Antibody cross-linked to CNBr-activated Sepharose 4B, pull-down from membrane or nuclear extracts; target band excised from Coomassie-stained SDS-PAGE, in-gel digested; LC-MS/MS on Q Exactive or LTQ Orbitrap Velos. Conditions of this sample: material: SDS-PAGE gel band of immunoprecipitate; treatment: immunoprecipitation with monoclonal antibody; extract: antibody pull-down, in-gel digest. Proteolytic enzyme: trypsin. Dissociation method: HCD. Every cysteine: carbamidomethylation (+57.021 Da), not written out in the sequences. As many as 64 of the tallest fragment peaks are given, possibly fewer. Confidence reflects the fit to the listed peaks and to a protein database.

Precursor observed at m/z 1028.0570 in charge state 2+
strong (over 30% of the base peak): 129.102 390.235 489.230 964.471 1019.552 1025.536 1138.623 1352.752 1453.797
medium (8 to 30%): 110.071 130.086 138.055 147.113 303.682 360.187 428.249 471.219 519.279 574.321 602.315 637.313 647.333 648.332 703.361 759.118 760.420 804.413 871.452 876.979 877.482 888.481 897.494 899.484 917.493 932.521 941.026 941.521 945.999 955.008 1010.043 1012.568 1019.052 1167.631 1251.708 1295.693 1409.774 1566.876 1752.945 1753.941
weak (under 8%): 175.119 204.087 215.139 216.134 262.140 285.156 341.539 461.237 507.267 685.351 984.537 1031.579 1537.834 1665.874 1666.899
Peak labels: 147.113 y1; 262.140 y2; 390.235 y3; 519.279 y4; 647.333 y5; 760.420 y6; 888.481 y7; 1025.536 y8; 1138.623 y9; 1251.708 y10; 1352.752 y11; 1453.797 y12; 1566.876 y13; 1752.945 y15; 876.979 y15^2; 941.026 y16^2; 984.537 y17^2; 360.187 b4; 489.230 b5; 602.315 b6; 703.361 b7; 804.413 b8; 917.493 b9; 1167.631 b11; 1295.693 b12; 1665.874 b15; 897.494 b16^2; 955.008 b17^2; 129.102 y1-18; 130.086 y1-17; 871.452 y7-17; 932.521 y16-17^2; 285.156 b3-18; 471.219 b5-18; 685.351 b7-18; 899.484 b9-18; 1012.568 b10-18; 945.999 b17-18^2; 461.237 a5; 574.321 a6; 1019.052 precursor-18^2; 1019.552 precursor-17^2; 215.139 internal LT; 216.134 internal SK; 428.249 internal KGEL; 507.267 internal HQLQ; 110.071 immonium H; 941.521 y16^2 isotope
Possible sequences: {"SSKGELTTLIHQLQEKDK": "99%"}
Molecular formula: C88H151N25O31; Share of listed intensity explained: 81%; Bond coverage: 17 of 17; Protein: Kinectin (KTN1, Q86UP2); Protein positions: 322-339; Species: Homo sapiens; Residues whose order the peaks leave open: none